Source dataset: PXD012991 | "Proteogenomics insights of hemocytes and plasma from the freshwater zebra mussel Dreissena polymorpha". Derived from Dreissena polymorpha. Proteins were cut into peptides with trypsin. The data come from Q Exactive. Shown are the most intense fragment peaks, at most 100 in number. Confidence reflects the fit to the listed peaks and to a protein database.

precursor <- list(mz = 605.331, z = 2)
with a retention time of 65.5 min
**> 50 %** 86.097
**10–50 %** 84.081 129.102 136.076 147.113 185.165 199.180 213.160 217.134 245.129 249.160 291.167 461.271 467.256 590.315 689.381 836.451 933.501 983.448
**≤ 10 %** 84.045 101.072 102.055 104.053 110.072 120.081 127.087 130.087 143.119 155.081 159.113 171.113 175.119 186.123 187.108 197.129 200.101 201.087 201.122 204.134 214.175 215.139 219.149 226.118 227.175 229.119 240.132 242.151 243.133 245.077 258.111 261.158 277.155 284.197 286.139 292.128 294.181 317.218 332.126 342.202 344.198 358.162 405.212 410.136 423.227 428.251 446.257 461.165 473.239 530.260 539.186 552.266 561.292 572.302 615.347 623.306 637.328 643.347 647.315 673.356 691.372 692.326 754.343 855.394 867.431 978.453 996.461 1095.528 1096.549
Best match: IYPFVEGISGK
Est. probability: 99%
Other candidates: -
Modifications: none
Molecular formula: C58H88N12O16
Matched intensity: 67%
Bonds covered: 8 of 10
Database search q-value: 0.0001
From protein: Chloride intracellular channel (DPMN_043868, A0A9D4D3I0)
Position in protein: 84-94
Protein's organism: Dreissena polymorpha
Precursor neutral mass: 1208.647 Da
Residues whose order the peaks leave open: I1-Y2, G7-I8
Fragment annotation: 86.10 -> imm(L/I); 136.08 -> imm(Y); 249.16 -> a2; 129.10 -> y1-H2O; 217.13 -> PF-CO internal; 689.38 -> y7; 84.08 -> imm(K-NH3); 245.13 -> PF internal; 933.50 -> y9; 836.45 -> y8; 147.11 -> y1; 590.32 -> y6; 467.26 -> y9(2+); 461.27 -> y5; 291.17 -> y3; 171.11 -> GI internal; 120.08 -> imm(F); 204.13 -> y2; 130.09 -> y1-NH3; 530.26 -> PFVEG internal; 344.20 -> PFV internal; 229.12 -> VE internal; 473.24 -> PFVE internal; 84.05 -> imm(E-H2O); 277.16 -> b2; 102.06 -> imm(E); 186.12 -> y2-H2O; 643.35 -> PFVEGI internal; 286.14 -> VEG internal; 572.30 -> y6-H2O; 201.12 -> IS internal; 187.11 -> y2-NH3; 143.12 -> GI-CO internal